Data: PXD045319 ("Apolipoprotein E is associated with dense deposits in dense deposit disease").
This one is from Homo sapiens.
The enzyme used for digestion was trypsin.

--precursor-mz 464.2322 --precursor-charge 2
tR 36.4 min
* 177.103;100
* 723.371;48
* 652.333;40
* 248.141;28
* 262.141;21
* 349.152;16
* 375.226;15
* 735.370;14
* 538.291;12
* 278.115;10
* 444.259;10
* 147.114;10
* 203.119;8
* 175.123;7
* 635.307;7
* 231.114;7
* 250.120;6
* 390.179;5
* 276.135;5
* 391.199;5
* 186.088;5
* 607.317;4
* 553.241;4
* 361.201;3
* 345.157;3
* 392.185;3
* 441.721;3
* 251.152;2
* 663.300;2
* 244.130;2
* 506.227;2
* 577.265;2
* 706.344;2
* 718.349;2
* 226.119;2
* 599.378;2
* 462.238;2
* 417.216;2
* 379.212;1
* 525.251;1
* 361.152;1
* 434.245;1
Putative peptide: (cam)-FANYIDK, probability 0.85; or something unlisted, probability 0.15
Mods: carbamidomethylation on the N-terminus
Error: +0.1 ppm
Intensity explained: 82%
Cleavages seen: 6 of 6
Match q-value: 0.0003
Taxon: Homo sapiens
Observed mass: 926.450 Da
Interpreted peaks: {"y1": 147.114, "y2": 262.141, "y3": 375.226, "y4": 538.291, "y5": 652.333, "y6": 723.371, "b2": 276.135, "b3": 390.179, "b4": 553.241, "y2-H2O": 244.130, "y5-NH3": 635.307, "y6-NH3": 706.344, "a1": 177.103, "a2": 248.141, "a4": 525.251, "internal AN": 186.088, "internal NY-CO": 250.120, "internal NY": 278.115, "internal ANY": 349.152, "internal NYI": 391.199, "internal YID": 392.185, "internal ANYI": 462.238, "internal NYID": 506.227}